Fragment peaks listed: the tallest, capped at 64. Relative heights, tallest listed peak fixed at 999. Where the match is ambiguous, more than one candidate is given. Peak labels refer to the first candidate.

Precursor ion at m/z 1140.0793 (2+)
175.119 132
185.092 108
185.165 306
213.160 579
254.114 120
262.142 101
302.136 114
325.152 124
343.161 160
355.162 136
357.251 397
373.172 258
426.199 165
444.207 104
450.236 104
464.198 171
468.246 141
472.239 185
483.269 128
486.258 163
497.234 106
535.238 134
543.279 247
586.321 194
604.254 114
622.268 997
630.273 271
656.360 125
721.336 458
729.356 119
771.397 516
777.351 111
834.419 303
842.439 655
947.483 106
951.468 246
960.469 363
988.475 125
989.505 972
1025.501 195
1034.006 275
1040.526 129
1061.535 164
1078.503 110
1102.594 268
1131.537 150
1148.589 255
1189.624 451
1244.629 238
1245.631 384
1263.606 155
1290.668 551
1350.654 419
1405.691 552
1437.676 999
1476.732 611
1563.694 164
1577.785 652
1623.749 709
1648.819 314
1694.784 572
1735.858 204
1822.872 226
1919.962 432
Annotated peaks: y3 at 357.251 | y5 at 586.321 | y7 at 771.397 | y8 at 842.439 | y10 at 1102.594 | y11 at 1189.624 | y13 at 1405.691 | y14 at 1476.732 | y15 at 1577.785 | y16 at 1648.819 | y17 at 1735.858 | y18 at 1822.872 | y19 at 1919.962 | y19^2 at 960.469 | y20^2 at 1034.006 | b2 at 213.160 | b10 at 989.505 | b13 at 1290.668 | y19-H2O^2 at 951.468 | y20-NH3^2 at 1025.501 | a2 at 185.165 | internal PS at 185.092 | internal PSSA at 343.161 | internal PSSAT at 444.207
Top hit: LVFPSSATADTSIFAGQNDPLK
Match confidence: 0.99
Mods: none; Precursor error: -1.8 ppm; Explained intensity: 49%; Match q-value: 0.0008; Species: Homo sapiens; Neutral mass: 2278.144 Da; Cleavage: one end was not made by the enzyme; Residues whose order the peaks leave open: L1-V2, G16-Q17, N18-D19, P20-K22

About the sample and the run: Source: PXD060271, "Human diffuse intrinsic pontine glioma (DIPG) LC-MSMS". The sample under study is from Homo sapiens. Sample details: material: cells; extract: anti-Flag immunoprecipitation. The enzyme used for digestion was trypsin. Mass spectrometer Q Exactive HF, fragmentation HCD.